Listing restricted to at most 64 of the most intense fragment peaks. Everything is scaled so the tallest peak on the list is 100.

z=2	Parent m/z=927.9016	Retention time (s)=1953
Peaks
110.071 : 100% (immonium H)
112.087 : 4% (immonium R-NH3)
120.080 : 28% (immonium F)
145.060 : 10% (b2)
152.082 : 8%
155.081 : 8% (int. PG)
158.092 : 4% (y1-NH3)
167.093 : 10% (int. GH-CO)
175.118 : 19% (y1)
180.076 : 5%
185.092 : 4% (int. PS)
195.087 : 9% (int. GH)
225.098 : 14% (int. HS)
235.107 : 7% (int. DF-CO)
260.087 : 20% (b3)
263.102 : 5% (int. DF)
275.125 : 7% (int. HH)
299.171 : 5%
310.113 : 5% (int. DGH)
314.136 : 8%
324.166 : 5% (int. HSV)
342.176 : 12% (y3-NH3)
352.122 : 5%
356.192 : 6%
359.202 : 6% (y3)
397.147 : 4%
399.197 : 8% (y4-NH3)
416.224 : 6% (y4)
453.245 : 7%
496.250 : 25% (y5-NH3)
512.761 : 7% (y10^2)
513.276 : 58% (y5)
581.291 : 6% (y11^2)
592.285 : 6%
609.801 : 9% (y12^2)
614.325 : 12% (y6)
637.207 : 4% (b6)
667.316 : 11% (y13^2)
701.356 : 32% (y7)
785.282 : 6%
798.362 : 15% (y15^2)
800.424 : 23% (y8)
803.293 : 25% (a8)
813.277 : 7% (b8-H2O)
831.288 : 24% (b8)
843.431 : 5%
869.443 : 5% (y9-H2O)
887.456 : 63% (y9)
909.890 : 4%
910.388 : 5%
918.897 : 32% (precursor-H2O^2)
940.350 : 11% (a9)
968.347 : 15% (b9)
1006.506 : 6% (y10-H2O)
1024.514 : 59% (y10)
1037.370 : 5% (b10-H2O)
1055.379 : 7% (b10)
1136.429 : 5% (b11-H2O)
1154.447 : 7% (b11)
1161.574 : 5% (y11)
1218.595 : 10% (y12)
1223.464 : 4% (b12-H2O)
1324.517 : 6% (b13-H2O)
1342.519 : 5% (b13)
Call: SGDFDDGHHSVSTPGPSR
Match probability: 0.99
Molecular formula: C76H111N25O30; Mass error: -2.3 ppm; Intensity explained: 91%; Bond coverage: 14 of 17; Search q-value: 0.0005; From protein: Protein polybromo-1 (PBRM1, Q86U86); Residues: 16-33; Neutral mass: 1853.789 Da; Specificity: one end was not made by the enzyme

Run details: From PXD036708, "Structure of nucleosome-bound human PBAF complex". In terms of species, the sample is from Homo sapiens. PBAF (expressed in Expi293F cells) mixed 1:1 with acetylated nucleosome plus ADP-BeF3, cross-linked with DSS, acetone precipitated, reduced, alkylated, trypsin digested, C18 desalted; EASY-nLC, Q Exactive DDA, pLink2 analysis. Sample details: strain: Expi293F; material: purified recombinant PBAF complex bound to acetylated nucleosome; treatment: DSS cross-linking with ADP-BeF3. Digestion protease: trypsin. MS/MS on Q Exactive, fragmentation by HCD.